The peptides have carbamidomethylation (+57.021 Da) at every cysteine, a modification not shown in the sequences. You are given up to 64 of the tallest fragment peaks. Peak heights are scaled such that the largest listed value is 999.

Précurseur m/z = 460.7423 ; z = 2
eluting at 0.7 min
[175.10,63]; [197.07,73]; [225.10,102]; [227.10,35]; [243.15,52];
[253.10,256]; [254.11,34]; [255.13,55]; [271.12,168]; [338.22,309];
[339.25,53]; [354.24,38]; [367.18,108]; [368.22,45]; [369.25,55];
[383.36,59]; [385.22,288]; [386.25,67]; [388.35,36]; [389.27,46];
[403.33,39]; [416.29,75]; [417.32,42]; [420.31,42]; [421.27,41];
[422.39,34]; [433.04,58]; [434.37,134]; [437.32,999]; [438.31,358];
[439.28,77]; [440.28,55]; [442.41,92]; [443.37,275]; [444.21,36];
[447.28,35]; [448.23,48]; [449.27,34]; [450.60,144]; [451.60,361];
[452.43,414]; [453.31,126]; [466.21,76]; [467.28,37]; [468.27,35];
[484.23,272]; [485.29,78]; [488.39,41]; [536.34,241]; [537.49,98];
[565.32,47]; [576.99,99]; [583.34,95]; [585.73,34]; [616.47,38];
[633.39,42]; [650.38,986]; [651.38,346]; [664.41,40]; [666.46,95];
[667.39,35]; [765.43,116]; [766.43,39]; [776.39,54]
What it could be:
1. [Acetyl]-LDNVVYR (70%)
Neutral mass: 919.470 Da
Ions assigned: 175.10: y1, 243.15: a2, 253.10: b2-H2O, 271.12: b2, 338.22: y2, 367.18: b3-H2O, 385.22: b3, 386.25: b3 isotope, 420.31: y3-NH3, 437.32: y3, 438.31: y3 isotope, 451.60: parent-H2O++, 466.21: b4-H2O, 484.23: b4, 485.29: b4 isotope, 536.34: y4, 537.49: y4 isotope, 565.32: b5-H2O, 583.34: b5, 633.39: y5-NH3, 650.38: y5, 651.38: y5 isotope, 765.43: y6, 766.43: y6 isotope

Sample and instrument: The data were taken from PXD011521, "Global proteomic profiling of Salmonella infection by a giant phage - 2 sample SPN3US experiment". Digestion enzyme: trypsin. Source instrument: LTQ Orbitrap Velos. The fragment scans are low resolution (about ±0.5 m/z).